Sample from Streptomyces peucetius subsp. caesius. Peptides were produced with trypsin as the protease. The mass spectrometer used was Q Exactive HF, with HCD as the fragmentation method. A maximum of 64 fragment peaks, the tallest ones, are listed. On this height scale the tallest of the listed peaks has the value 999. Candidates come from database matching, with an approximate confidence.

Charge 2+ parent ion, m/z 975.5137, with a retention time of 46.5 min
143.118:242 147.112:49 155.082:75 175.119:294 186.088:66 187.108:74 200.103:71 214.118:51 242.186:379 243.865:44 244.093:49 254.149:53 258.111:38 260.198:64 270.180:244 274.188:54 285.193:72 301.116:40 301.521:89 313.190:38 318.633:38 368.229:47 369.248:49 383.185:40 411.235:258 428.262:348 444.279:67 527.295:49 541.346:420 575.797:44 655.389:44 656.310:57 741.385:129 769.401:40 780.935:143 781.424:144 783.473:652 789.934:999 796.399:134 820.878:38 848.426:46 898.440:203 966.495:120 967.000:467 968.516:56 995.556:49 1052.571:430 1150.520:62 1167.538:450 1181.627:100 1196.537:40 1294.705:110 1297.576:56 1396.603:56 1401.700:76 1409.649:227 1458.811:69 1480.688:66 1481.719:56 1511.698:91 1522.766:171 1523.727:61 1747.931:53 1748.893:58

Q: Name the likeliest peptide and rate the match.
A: NAADQRLEGPDIELPGVR - 90%

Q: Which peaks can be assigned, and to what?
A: [(175.119, "y1 +R"), (274.188, "y2 +V"), (428.262, "y4 +PG"), (541.346, "y5 +L"), (783.473, "y7 +IE"), (995.556, "y9 +PD"), (1052.571, "y10 +G"), (1181.627, "y11 +E"), (1294.705, "y12 +L"), (789.934, "y14(2+) +QR"), (186.088, "b2 +NA"), (656.310, "b6"), (769.401, "b7 +L"), (898.440, "b8 +E"), (1167.538, "b11 +GPD"), (1522.766, "b14 +IEL"), (411.235, "y4-NH3"), (780.935, "y14-H2O(2+)"), (781.424, "y14-NH3(2+)"), (1150.520, "b11-NH3"), (966.495, "prec-H2O(2+)"), (967.000, "prec-NH3(2+)"), (155.082, "int GP"), (244.093, "int DQ"), (254.149, "int PGV"), (258.111, "int AAD"), (527.295, "int QRLE")]

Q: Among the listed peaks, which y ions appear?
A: y1, y2, y4, y5, y7, y9, y10, y11, y12 and y14.

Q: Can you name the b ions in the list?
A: b2, b6, b7, b8, b11 and b14.

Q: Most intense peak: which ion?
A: The ion y14(2+) gives the peak at m/z 789.934; it corresponds to the last 14 residues (QRLEGPDIELPGVR), charge 2+.

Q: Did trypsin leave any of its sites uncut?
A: 1 (after R6).